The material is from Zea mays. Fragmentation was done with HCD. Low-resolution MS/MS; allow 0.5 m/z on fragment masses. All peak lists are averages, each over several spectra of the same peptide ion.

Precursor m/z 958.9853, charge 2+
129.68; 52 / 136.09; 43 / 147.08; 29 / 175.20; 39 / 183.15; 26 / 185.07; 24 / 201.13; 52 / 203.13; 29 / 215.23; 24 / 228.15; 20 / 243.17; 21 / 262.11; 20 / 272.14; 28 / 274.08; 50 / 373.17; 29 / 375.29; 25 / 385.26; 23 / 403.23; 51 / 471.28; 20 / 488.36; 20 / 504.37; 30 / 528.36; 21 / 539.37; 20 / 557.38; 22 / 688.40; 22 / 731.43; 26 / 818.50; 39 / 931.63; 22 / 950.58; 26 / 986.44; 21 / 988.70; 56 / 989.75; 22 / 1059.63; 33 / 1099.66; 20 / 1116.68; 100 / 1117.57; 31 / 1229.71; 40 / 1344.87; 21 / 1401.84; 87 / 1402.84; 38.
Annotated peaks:
m/z 147.08: y(1) +K
m/z 262.11: y(2) +D
m/z 504.37: y(4) +LE
m/z 731.43: y(6) +NL
m/z 818.50: y(7) +S
m/z 931.63: y(8) +L
m/z 988.70: y(9) +G
m/z 1059.63: y(10) +A
m/z 1116.68: y(11) +G
m/z 1229.71: y(12) +L
m/z 1344.87: y(13) +D
m/z 1401.84: y(14) +G
m/z 203.13: b(2) +MA
m/z 274.08: b(3) +A
m/z 403.23: b(4) +E
m/z 688.40: b(7) +IGD
m/z 986.44: b(11)
m/z 373.17: y(3)-H2O
m/z 185.07: b(2)-H2O
m/z 385.26: b(4)-H2O
m/z 175.20: a(2)
m/z 375.29: a(4)
m/z 488.36: a(5)
m/z 1099.66: b(12) or y(11)-NH3
m/z 989.75: y(9) 13C
m/z 1117.57: y(11) 13C
m/z 1402.84: y(14) 13C
Ranked matches:
  MAAEIGDLGAGLSNLLEDK (prob. 99%)
Elemental formula: C81H137N21O30S; Intensity explained: 72%; Bond coverage: 15 of 18